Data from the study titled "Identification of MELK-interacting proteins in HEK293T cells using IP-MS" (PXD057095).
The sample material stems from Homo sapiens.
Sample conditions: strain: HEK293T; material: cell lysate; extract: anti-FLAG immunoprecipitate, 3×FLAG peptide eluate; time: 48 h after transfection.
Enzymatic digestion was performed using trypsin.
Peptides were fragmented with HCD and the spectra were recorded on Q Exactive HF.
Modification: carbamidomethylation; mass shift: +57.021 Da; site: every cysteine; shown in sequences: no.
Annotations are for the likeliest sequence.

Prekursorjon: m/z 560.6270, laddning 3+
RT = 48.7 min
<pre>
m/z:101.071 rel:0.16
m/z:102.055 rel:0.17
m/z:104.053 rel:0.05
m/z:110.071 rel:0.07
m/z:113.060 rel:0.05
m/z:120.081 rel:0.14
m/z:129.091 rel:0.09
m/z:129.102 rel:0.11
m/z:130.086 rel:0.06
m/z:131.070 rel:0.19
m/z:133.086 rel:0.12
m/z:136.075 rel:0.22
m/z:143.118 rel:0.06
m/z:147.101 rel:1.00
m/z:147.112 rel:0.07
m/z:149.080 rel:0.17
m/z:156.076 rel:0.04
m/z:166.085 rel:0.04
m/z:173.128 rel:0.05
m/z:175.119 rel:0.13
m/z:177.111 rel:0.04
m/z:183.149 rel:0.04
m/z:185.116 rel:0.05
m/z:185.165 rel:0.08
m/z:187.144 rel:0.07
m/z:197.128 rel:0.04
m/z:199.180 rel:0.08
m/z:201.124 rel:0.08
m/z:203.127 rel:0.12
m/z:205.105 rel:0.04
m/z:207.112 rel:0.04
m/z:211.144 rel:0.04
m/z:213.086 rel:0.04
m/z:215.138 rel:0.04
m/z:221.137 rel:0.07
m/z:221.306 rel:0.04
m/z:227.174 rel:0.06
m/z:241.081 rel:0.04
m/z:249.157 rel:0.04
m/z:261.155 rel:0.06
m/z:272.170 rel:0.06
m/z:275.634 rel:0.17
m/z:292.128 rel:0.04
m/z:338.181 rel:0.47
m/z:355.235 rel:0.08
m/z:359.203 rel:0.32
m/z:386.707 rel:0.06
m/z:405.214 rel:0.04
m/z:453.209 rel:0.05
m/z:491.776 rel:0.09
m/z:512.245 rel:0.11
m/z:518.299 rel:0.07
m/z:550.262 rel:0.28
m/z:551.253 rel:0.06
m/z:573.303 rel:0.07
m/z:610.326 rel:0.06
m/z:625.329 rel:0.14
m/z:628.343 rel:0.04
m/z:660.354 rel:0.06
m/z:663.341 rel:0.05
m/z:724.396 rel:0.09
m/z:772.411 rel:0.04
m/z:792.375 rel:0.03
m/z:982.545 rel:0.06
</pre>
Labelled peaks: y1 +R = 175.119, y2 +Y = 338.181, y3 +D = 453.209, y4 +P = 550.262, y4 2+ = 275.634, y5 +I = 663.341, b2 +LL = 227.174, b3 +Q = 355.235, b4 +Y = 518.299, a2 = 199.180, LQY internal = 405.214, Q immonium = 101.071, E immonium = 102.055, Y immonium = 136.075
Peptide call: LLQYIQEEIPDYR
How sure: near certain
Competing matches: n/a
Modifications: none | Elemental formula: C77H118N18O24 | Monoisotopic mass: 1678.8566 Da | Precursor mass error: +1.5 ppm | Share of listed intensity explained: 31% | Bond coverage: 8 of 12 | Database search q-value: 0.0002 | From protein: Phosphoribosyl pyrophosphate synthase-associated protein 2 (PRPSAP2, O60256) | Position in protein: 169-181